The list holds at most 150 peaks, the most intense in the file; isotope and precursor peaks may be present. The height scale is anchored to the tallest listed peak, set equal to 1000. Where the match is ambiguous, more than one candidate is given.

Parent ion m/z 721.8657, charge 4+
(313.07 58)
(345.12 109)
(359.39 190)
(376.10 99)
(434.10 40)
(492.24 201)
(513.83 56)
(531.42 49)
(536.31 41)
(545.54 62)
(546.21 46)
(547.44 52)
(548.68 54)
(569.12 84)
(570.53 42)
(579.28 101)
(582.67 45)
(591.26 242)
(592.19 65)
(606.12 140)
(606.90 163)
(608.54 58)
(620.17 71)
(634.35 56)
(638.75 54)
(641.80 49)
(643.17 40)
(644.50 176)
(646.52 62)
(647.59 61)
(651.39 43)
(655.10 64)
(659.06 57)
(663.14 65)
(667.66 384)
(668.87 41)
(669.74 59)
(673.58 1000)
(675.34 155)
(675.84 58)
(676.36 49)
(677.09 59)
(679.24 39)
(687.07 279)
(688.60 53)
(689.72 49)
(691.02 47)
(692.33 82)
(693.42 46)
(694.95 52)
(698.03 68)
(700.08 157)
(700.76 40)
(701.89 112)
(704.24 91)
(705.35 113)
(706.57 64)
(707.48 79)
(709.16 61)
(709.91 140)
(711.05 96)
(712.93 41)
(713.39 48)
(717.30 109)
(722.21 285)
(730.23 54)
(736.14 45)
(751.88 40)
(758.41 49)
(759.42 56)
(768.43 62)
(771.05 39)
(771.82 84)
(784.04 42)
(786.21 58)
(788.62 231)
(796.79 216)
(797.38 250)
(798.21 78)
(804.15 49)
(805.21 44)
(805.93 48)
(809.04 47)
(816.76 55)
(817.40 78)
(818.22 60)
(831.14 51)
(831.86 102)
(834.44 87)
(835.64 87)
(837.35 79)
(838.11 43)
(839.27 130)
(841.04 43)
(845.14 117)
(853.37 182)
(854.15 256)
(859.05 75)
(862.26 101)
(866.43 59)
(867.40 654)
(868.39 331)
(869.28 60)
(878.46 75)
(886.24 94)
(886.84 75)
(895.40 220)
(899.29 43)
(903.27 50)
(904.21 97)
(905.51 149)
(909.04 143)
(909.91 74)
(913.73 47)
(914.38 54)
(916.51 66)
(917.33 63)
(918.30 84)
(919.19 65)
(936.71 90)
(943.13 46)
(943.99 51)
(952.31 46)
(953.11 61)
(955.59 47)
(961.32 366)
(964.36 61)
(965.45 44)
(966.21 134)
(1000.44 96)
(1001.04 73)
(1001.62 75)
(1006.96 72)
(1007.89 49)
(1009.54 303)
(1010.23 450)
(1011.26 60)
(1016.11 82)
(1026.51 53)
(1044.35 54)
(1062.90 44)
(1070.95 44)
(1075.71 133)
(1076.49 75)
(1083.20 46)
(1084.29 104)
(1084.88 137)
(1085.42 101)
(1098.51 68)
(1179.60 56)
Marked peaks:
359.39,y(6)^2
1026.51,y(9)
606.90,y(10)^2
675.34,y(11)^2
797.38,y(13)^2
853.37,y(14)^2
961.32,y(16)^2
1009.54,y(17)^2
673.58,y(17)^3
345.12,b(1)
591.26,b(3)
867.40,b(5)
964.36,b(6)
1179.60,b(8)
1016.11,b(15)^2
376.10,y(3)-17
692.33,a(4)
492.24,y(4) or b(2)
592.19,b(3)+i
868.39,b(5)+i
Interpretation: [TMT6plex]-DFVEFPSQINEHWATHPQVFAR
Certainty: very high
Modifications: a TMT 6/10/11-plex tag on the N-terminus; Formula: C131[13C]4H191N34[15N]O36; Error: +1.4 ppm; Backbone bonds with an ion: 11 of 21; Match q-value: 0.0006; Protein match: Dipeptidyl carboxypeptidase (dcp, P24171); Location: 496-517; Taxon: Escherichia coli; Stretches of unproven order: F2-V3, E4-F5, S7-Q8, N10-E11, A14-T15, P17-R22

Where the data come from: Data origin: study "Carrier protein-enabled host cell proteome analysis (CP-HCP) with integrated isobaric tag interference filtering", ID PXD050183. Sample origin: Escherichia coli. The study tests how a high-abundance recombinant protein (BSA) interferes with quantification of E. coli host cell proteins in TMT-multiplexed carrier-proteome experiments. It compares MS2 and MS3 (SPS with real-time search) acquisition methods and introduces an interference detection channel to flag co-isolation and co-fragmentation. The sample: strain: DH5-alpha; material: cell lysate digest; medium: LB broth. Protease for the digest: trypsin. Instrument used: Orbitrap Fusion. Fragmentation used: CID. Fragments were measured at unit resolution, so match them within 0.5 m/z.